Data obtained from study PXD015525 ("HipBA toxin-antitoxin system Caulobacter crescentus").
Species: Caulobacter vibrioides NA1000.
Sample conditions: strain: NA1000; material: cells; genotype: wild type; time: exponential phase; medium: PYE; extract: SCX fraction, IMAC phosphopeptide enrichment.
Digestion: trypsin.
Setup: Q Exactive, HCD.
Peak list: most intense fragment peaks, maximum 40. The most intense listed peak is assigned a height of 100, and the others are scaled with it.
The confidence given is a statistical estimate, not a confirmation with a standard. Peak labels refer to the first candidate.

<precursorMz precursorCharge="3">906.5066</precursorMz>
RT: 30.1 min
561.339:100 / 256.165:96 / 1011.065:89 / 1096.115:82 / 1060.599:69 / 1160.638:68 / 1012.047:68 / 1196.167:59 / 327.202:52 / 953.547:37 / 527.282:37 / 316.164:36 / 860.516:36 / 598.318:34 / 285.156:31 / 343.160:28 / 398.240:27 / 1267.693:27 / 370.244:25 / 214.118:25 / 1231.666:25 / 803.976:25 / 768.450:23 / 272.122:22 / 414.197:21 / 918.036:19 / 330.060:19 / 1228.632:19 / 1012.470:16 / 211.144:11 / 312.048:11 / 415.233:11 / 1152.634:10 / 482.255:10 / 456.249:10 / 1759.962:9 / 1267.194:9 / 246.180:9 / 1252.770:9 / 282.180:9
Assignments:
246.180,y2
561.339,y5
768.450,y16 2+
803.976,y17 2+
860.516,y18 2+
918.036,y19 2+
953.547,y20 2+
1011.065,y21 2+
1060.599,y22 2+
1096.115,y23 2+
1160.638,y24 2+
1196.167,y25 2+
1231.666,y26 2+
1267.194,y27 2+
256.165,b3
327.202,b4
398.240,b5
527.282,b6
598.318,b7
370.244,a5
211.144,int. PL
214.118,int. AAA
272.122,int. AAE
282.180,int. PLA
316.164,int. PFA
343.160,int. AAAE
415.233,int. VPFA
Peptide: ALAAAEAVDADLAAGRPVGPLAGVPFAVK
Reliability: confident, 99%
Competing matches: none
Precursor mass error: +2.5 ppm
Cleavages seen: 14 of 28
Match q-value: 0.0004
Protein's organism: Caulobacter vibrioides
Precursor neutral mass: 2716.498 Da